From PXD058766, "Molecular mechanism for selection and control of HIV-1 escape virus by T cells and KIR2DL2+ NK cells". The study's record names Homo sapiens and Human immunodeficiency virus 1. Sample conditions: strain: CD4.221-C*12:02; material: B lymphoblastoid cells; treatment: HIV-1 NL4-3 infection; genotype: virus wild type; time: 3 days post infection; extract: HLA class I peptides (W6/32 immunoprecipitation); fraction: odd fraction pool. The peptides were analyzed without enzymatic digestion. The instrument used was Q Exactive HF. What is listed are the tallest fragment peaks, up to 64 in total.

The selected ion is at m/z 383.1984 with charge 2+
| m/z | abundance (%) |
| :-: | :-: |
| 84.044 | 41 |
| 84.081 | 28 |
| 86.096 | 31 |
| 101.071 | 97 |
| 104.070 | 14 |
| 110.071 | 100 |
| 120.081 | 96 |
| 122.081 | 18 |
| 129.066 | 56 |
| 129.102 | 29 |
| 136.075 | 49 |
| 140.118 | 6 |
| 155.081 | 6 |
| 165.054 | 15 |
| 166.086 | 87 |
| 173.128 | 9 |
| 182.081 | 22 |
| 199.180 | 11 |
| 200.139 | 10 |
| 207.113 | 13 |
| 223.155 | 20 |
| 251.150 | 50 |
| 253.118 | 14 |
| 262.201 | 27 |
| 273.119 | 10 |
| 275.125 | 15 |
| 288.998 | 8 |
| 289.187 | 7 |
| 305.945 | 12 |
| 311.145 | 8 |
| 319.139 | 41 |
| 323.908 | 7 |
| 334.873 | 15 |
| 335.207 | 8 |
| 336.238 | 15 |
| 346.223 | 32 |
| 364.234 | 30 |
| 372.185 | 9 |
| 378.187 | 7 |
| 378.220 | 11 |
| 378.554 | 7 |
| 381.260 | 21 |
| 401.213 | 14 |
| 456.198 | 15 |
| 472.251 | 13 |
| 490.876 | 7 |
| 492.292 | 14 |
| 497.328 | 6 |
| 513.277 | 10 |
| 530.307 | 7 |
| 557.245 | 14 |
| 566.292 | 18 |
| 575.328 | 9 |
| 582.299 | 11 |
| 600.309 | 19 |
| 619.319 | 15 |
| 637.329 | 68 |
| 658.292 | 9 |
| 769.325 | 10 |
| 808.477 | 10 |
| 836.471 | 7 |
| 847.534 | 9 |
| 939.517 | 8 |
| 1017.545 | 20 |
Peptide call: GAAKAGGSF
Posterior probability: 99%
Modifications: none
Formula: C33H52N10O11
Precursor error: +0.7 ppm
Intensity explained: 37%
Backbone bonds with an ion: 4 of 8
From protein: Synaptogyrin-2 (SYNGR2, O43760)
Interpreted peaks: 101.071 [a2] | 120.081 [imm(F)] | 166.086 [y1] | 637.329 [y7] | 129.066 [b2] | 84.081 [imm(K-17)] | 600.309 [b8] | 566.292 [y6] | 619.319 [y7-18] | 253.118 [y2] | 582.299 [b8-18] | 513.277 [b7] | 273.119 [internal-AGGS]